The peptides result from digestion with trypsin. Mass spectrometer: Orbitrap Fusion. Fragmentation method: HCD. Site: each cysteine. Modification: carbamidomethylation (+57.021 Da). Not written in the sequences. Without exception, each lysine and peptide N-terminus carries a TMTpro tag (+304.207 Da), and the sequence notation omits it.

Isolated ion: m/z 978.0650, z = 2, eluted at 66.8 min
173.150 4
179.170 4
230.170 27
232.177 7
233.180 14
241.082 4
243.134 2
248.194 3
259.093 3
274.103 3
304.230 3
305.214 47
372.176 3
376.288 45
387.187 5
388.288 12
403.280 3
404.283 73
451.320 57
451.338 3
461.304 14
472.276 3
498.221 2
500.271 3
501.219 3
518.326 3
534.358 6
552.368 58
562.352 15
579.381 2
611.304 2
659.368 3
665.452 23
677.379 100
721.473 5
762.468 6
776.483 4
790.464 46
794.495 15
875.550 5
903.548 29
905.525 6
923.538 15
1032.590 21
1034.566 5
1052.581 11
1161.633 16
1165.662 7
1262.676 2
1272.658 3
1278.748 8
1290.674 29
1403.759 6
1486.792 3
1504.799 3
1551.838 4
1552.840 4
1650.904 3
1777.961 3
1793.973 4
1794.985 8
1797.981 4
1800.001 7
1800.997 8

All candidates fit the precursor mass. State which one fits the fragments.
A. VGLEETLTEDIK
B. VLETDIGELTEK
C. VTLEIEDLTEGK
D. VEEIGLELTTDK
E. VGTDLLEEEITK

Candidate E. Tally of matched b and y ions: 5 for A, 8 for B, 4 for C, 4 for D and 20 for E.

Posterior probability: 0.99
Peak identities:
| m/z | ion |
|---|---|
| 241.082 | int. EE-H2O |
| 243.134 | int. LE |
| 259.093 | int. EE |
| 274.103 | int. GTD |
| 305.214 | tag ion |
| 372.176 | int. LEE |
| 376.288 | a1 |
| 387.187 | int. GTDL |
| 404.283 | b1 |
| 451.320 | y1 |
| 461.304 | b2 |
| 501.219 | int. LEEE |
| 534.358 | a3 |
| 552.368 | y2 |
| 562.352 | b3 |
| 659.368 | b4-H2O |
| 665.452 | y3 |
| 677.379 | b4 |
| 762.468 | a5 |
| 776.483 | y4-H2O |
| 790.464 | b5 |
| 794.495 | y4 |
| 875.550 | a6 |
| 903.548 | b6 |
| 905.525 | y5-H2O |
| 923.538 | y5 |
| 1032.590 | b7 |
| 1034.566 | y6-H2O |
| 1052.581 | y6 |
| 1161.633 | b8 |
| 1165.662 | y7 |
| 1262.676 | a9 |
| 1272.658 | b9-H2O |
| 1278.748 | y8 |
| 1290.674 | b9 |
| 1403.759 | b10 |
| 1486.792 | b11-H2O |
| 1504.799 | b11 |
| 1551.838 | y11 |
| 1552.840 | y11 isotope |